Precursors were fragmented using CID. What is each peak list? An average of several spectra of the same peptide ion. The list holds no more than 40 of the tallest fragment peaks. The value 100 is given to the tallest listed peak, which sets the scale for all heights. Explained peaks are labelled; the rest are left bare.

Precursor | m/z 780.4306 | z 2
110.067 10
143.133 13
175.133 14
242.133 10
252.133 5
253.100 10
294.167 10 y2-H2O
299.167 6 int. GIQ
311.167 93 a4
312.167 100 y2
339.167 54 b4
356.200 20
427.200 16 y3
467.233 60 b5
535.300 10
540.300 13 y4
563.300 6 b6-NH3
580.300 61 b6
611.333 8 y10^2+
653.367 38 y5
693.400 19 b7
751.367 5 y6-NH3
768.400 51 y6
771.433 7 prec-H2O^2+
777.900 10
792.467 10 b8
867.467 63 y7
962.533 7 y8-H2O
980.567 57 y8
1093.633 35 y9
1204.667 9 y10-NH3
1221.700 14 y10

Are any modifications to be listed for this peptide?
Yes, this peptide has cyclisation to pyroglutamate on Q1.

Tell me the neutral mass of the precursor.
In daltons, 1558.847, from (m/z − 1.00728) × 2.

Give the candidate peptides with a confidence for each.
Q(pyro)GGIQLLVDLLDHR [0.99]

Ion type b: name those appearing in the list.
b4, b5, b6, b7 and b8.

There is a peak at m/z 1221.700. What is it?
The signal at m/z 1221.700 corresponds to y10, namely the last 10 residues (QLLVDLLDHR), charge 1+.

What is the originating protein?
Catenin delta-2 (Ctnnd2, O35116), residues 29 to 42.

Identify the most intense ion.
It is y2 at m/z 312.167: the last 2 residues (HR), charge 1+.